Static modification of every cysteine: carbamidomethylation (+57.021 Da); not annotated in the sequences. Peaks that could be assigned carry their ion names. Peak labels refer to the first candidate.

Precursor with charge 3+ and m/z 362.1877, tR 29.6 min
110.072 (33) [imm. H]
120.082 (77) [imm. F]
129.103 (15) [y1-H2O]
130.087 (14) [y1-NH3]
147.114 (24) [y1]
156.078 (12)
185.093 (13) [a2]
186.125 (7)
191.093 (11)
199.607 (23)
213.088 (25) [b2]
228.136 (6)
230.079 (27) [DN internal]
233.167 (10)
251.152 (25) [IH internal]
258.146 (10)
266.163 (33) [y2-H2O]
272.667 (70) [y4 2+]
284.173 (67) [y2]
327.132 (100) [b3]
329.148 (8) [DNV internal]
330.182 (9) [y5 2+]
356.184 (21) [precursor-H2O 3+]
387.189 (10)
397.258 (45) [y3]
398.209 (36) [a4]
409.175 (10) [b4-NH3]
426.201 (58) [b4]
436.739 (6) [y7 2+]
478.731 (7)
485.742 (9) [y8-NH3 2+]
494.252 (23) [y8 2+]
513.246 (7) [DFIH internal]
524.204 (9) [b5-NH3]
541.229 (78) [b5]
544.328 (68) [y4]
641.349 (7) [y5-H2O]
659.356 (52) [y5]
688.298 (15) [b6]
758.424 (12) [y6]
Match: PDNVDFIHK
Probability correct: 99%
Mods: none | Calculated monoisotopic mass: 1083.5349 Da | Error: +5.9 ppm | Intensity explained: 91% | Backbone bonds with an ion: 8 of 8 | Source protein: tRNA (adenine(58)-N(1))-methyltransferase, mitochondrial (TRMT61B, Q9BVS5) | Observed mass: 1083.541 Da | Order not fixed by the main ion series: none

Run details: In terms of species, the sample is from Homo sapiens. Ions fragmented via HCD.